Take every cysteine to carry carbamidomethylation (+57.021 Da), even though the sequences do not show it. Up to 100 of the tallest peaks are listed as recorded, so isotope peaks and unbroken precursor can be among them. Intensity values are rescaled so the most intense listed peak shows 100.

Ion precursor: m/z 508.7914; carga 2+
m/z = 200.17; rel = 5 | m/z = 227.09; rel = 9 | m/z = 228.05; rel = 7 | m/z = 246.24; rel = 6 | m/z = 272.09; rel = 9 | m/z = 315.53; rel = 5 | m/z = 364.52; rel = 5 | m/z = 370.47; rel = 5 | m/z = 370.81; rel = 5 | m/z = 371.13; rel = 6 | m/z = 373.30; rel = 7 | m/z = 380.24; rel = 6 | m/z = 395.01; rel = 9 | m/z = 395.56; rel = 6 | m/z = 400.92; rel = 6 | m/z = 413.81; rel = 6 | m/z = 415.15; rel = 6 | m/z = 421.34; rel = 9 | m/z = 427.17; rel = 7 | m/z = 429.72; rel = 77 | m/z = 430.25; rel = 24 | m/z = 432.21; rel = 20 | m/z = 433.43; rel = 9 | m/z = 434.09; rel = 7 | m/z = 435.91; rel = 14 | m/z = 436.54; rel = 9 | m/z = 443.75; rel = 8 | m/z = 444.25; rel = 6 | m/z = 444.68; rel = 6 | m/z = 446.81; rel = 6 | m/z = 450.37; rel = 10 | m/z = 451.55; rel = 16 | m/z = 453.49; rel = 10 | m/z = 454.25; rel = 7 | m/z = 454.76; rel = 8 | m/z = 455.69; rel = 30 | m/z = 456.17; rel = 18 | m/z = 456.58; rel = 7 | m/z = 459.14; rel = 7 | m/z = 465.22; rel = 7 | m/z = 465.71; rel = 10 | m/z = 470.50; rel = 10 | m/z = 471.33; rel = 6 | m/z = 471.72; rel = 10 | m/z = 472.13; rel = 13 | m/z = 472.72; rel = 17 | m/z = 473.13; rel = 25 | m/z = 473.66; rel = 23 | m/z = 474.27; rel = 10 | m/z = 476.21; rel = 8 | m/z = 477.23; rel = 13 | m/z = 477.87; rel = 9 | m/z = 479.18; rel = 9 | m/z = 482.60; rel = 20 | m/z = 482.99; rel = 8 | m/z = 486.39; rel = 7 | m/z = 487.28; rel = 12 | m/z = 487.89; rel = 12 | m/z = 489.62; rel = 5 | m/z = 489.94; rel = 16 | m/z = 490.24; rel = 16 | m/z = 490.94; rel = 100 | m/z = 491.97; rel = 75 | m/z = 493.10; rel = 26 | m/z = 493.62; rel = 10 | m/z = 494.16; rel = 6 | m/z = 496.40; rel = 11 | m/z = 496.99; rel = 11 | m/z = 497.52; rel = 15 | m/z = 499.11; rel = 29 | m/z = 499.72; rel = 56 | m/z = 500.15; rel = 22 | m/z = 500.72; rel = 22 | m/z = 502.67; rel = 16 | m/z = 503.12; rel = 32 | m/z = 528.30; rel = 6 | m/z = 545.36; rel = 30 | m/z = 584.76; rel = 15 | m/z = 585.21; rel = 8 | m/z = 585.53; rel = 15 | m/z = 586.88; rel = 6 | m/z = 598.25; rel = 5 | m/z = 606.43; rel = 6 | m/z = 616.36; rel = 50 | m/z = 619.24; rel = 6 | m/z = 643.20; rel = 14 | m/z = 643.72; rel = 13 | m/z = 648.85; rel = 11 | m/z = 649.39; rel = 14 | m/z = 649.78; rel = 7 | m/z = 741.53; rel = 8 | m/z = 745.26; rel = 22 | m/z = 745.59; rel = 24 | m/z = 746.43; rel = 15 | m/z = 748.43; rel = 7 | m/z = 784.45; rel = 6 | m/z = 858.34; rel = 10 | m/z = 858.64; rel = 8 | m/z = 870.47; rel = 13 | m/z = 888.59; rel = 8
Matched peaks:
  429.72 y7(2+)
  499.72 p-H2O(2+)
  616.36 y5
  545.36 y4
  745.59 y6
  432.21 y3
  746.43 y6 M+1
  472.13 b5
  870.47 b8
  858.34 y7
  272.09 b3
  585.21 b6
  741.53 b7
  415.15 y3-NH3
  528.30 y4-NH3
Interpretation: SALEAIREK
Confidence: very strong, 99%
Not ruled out: none found
Mods: none; Molecular formula: C43H77N13O15; Theoretical neutral mass: 1015.5662 Da; Precursor error: +2.0 ppm; Intensity explained: 24%; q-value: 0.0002; Measured neutral mass: 1015.568 Da; Order not shown by the fragments: S1-A2

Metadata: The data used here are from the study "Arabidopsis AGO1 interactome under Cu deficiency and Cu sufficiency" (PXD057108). The sample was sourced from Arabidopsis thaliana. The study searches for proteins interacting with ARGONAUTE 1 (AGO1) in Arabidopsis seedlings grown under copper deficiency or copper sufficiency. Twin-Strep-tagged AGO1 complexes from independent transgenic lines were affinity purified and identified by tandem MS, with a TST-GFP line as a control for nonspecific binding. Recorded for this sample: strain: Col-0; material: seedlings; time: 12 days growth; extract: Strep-Tactin affinity purification of TST-AGO1 complexes. The peptides result from digestion with trypsin. The peptide ions were fragmented by CID; the mass spectrometer was Orbitrap Fusion. Expect fragment mass errors of up to 0.5 m/z.